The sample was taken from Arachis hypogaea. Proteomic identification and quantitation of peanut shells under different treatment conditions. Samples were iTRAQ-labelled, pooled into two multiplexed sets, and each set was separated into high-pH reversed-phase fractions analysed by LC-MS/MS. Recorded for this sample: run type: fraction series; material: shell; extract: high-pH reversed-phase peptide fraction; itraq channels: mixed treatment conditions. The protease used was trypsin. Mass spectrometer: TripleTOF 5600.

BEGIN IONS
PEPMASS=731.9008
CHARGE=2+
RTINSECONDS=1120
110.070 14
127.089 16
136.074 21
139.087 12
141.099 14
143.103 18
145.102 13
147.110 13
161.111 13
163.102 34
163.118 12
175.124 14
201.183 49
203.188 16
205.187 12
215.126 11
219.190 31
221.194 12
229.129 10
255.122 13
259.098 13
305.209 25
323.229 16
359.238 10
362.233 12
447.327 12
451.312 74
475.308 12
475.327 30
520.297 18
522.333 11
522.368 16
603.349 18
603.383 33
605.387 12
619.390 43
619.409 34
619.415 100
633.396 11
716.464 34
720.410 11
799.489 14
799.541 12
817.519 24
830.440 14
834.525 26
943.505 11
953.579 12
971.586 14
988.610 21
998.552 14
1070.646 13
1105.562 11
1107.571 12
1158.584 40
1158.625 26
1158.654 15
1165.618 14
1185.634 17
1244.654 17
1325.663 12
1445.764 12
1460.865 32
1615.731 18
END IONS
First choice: [iTRAQ8plex]-SQIVQDELAR
Confidence: 0.90
Chemical formula: C55[13C]7H107N18[15N]O21
Theoretical neutral mass: 1461.8094 Da
Error: -15.3 ppm
Intensity explained: 9%
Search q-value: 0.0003
Fragment assignments:
229.129 → y(2)-NH3+
305.209 → tag ion
359.238 → y(3)+
520.297 → b(2)+
605.387 → a(3)+
633.396 → b(3)+
830.440 → y(7)+
943.505 → y(8)+